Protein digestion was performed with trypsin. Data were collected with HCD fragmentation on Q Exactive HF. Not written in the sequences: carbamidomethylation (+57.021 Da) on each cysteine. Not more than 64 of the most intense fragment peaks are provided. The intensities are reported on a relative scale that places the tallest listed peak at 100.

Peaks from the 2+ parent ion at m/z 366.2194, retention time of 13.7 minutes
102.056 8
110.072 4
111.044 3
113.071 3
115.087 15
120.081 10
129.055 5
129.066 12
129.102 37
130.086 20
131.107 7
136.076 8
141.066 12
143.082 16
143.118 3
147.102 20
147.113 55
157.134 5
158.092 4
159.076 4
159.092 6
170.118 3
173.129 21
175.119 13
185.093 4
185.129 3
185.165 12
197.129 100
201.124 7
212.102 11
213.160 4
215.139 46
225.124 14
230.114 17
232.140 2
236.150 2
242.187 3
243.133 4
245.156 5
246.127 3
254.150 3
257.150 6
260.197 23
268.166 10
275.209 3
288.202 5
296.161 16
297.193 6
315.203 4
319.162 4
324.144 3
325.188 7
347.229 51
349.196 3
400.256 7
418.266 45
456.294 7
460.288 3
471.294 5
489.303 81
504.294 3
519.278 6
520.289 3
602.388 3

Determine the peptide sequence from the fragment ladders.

In neutral form, the 2+ precursor at m/z 366.2194 has a mass of 730.424 Da.

y ions: C-terminus first, starting mass water plus a proton (19.018):
y1 147.113: +128.095 = K
y2 260.197: +113.084 = L/I
y3 347.229: +87.032 = S
y4 418.266: +71.037 = A
y5 489.303: +71.037 = A
y6 602.388: +113.085 = L/I
The whole peptide (MH+) lies 129.04 above the last y ion, matching E

Matched to ELAASLK, 730.423 Da calc. The steps do not tell L from I, so the letters chosen there are not shown by the ladders.

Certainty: confident
Fragment ions: a(1)+ 102.056, int AA-CO 115.087, y(1)-H2O+ 129.102, y(1)-NH3+ 130.086, int AS-H2O 141.066, int AA 143.082, y(1)+ 147.113, int LA-CO 157.134, int AS 159.076, int LA 185.129, y(4)-NH3++ 201.124, int AAS-H2O 212.102, a(2)+ 215.139, b(2)-H2O+ 225.124, int AAS 230.114, y(5)-H2O++ 236.150, y(2)-H2O+ 242.187, b(2)+ 243.133, y(5)++ 245.156, y(2)+ 260.197, b(3)-H2O+ 296.161, y(3)+ 347.229, y(4)-H2O+ 400.256, y(4)+ 418.266, y(5)-H2O+ 471.294, y(5)+ 489.303, y(6)+ 602.388